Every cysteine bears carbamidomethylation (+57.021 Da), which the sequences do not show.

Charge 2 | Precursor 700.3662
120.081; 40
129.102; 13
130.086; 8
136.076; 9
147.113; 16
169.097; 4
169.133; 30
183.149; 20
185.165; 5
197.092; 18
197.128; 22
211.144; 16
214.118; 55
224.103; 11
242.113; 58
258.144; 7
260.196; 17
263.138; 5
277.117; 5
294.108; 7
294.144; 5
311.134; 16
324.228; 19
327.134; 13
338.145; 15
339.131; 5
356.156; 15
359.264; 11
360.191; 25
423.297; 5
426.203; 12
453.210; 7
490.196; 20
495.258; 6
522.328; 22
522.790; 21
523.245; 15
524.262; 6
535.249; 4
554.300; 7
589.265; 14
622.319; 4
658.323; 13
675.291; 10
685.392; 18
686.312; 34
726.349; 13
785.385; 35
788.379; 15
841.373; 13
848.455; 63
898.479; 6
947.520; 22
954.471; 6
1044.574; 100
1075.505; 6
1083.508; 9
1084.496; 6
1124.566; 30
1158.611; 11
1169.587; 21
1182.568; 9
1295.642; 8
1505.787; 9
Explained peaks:
y1 +K: 147.113
y2 +I: 260.196
y3 +V: 359.264
y4 +Y: 522.328
y5 +Y: 685.392
y6 +Y: 848.455
y7 +V: 947.520
y8 +P: 1044.574
y8(2+): 522.790
y9 +N: 1158.611
b2 +(fo)-NV: 242.113
b3 +N: 356.156
b4 +P: 453.210
y1-H2O: 129.102
y1-NH3: 130.086
b2-H2O: 224.103
b3-H2O: 338.145
b3-NH3: 339.131
b5-NH3: 535.249
a2: 214.118
int(PV-CO): 169.133
int(PV): 197.128
int(VY): 263.138
int(YY): 327.134
int(PVY): 360.191
int(VYY): 426.203
int(YYY): 490.196
int(VYYY): 589.265
int(PVYYYV): 785.385
immonium Y: 136.076
Top hit: (fo)-NVNPVYYYVIK
Conf.: 0.40
Precursor neutral mass: 1398.718 Da

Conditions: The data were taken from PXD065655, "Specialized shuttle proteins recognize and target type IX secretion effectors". The sample was prepared from Flavobacterium johnsoniae. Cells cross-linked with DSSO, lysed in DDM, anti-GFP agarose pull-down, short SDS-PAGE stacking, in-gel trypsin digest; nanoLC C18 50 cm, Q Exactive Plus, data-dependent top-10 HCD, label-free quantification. Protease: trypsin. Measurements were performed with Q Exactive Plus as the instrument. These are deconvoluted peaks, so an ion of higher charge, the precursor included, can appear at its 1+ m/z.